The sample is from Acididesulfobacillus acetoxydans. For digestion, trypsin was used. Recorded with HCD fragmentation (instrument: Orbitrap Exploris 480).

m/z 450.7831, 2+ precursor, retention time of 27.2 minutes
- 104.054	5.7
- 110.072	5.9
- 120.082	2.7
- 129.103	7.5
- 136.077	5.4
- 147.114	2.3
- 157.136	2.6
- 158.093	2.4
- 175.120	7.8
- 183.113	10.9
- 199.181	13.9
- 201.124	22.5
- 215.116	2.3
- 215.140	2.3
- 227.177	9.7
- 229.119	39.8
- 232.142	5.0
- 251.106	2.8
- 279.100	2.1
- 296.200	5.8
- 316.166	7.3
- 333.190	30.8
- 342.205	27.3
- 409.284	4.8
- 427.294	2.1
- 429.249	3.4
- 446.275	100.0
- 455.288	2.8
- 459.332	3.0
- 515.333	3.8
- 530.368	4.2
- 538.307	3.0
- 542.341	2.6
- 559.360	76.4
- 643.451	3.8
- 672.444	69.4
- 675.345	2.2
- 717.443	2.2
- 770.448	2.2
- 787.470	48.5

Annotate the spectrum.
y1 175.120, y2 232.142, y3 333.190, y4 446.275, y5 559.360, y6 672.444, y7 787.470, b2 229.119, b3 342.205, b4 455.288, y1-NH3 158.093, y2-NH3 215.116, y3-NH3 316.166, y4-NH3 429.249, y7-NH3 770.448, a2 201.124, a4 427.294, internal-LL-CO 199.181, internal-LT 215.140, internal-LL 227.177

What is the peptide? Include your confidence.
LDLLLTGR (confidence 0.99)

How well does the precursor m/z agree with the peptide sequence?
The calculated value is m/z 450.7793, and the resulting error is +8.5 ppm.

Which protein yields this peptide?
Glutamate-ammonia ligase (DEACI_1898, A0A8S0WND1), residues 210 to 217.

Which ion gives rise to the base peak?
m/z 446.275 is assigned as y4, that is, the last 4 residues (LTGR), charge 1+.

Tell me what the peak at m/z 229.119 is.
At m/z 229.119 the ion is b2, which denotes the first 2 residues (LD), charge 1+.